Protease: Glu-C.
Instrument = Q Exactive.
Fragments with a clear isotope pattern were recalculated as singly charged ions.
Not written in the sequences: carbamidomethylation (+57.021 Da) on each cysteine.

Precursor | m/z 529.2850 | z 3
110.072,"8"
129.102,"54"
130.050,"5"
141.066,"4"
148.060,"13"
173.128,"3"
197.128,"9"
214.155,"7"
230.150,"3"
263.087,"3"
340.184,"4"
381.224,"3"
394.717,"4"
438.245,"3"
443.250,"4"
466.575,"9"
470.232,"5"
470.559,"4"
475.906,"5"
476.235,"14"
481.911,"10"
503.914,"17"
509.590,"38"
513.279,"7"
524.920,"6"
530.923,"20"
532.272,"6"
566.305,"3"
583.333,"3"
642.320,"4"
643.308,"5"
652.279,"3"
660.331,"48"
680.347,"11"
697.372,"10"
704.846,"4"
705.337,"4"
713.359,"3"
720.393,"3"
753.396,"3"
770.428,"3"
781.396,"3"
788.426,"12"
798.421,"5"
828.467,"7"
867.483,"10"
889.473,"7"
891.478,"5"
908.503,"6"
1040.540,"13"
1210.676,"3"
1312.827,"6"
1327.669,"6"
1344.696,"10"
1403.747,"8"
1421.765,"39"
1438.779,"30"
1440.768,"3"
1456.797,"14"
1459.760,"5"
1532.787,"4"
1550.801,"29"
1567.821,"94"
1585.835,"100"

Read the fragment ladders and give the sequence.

Precursor at m/z 529.2850 and 3+, hence neutral mass 1584.833 Da.

From a start of water plus a proton (19.018), the y ions read from the C-terminal end:
y1 148.060: +129.042 = E
y2 263.087: +115.027 = D
y4 532.272: +269.185 = possibly L/I + R (order not shown)
y5 660.331: +128.059 = Q
y6 788.426: +128.095 = K
y7 889.473: +101.047 = T
y ion 1344.696: +455.223 = residues left unassigned
Whole peptide (MH+) minus the last y ion: 241.14 = possibly L/I + Q (order not shown)

b ions read from the N-terminal end; the starting point is a proton (1.007):
b ion 583.333: +582.326 = residues left unassigned
b ion 697.372: +114.039 = N
b ion 798.421: +101.049 = T
b ion 1210.676: +412.255 = residues left unassigned
b ion 1438.779: +228.103 = possibly D + L/I, or E + V, or M + P, or N + N (order not shown)
Last b -> MH+ - H2O (whole peptide): 129.05 = E

Joining the ladders at b 583.333 and y 1344.696: 341.18 = residues left unassigned
Joining the ladders at b 1210.676 and y 532.272: 156.10 = R
Joining the ladders at b 1210.676 and y 263.087: 113.08 = L/I

So far the sequence reads [241.14][341.18]NTKQRLDE, with masses in place of the unread parts. Any L could be I.

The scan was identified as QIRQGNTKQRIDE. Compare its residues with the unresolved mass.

The gap of 241.14 is QI, calculated 241.143.
The gap of 341.18 is RQG, calculated 341.181.
The peptide's calculated mass is 1584.833 Da.

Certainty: confident
Peak labels: y1-H2O = 130.050; y1 = 148.060; a2 = 214.155; y2 = 263.087; b6-H2O^2+ = 340.184; b3-NH3 = 381.224; y6^2+ = 394.717; int. QRID = 513.279; y4 = 532.272; b5-NH3 = 566.305; b5 = 583.333; y5-H2O = 642.320; y5-NH3 = 643.308; y5 = 660.331; b6-NH3 = 680.347; b6 = 697.372; y12-H2O^2+ = 720.393; a7 = 770.428; b7-NH3 = 781.396; y6 = 788.426; b7 = 798.421; y7 = 889.473; b8-H2O = 908.503; b10 = 1210.676; y11-NH3 = 1327.669; y11 = 1344.696; b12-NH3 = 1421.765; b12 = 1438.779; p = 1585.835